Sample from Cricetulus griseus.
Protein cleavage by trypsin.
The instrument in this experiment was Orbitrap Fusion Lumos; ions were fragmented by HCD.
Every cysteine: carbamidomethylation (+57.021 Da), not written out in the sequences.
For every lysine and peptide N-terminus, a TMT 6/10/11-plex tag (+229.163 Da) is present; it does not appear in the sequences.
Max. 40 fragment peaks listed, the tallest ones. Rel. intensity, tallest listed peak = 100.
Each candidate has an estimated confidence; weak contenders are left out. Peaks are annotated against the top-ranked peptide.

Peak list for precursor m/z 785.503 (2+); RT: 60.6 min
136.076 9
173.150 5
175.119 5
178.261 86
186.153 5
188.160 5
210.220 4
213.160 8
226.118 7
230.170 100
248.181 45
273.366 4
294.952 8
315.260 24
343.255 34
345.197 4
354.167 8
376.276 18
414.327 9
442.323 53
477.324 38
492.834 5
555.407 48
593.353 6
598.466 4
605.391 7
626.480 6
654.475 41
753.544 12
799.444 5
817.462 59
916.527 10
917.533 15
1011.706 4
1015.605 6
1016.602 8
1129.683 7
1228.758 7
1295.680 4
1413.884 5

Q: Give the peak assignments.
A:
230.17  intact tag
817.46  y5
442.32  b2
555.41  b3
654.48  b4
477.32  y2
343.26  b1
315.26  a1
376.28  y1
753.54  b5
916.53  y6
414.33  a2
213.16  internal-VI
226.12  internal-PQ
626.48  a4
1015.61  y7
799.44  y5-H2O

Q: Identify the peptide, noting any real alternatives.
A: IVIVVPQDTK
Conf.: 0.99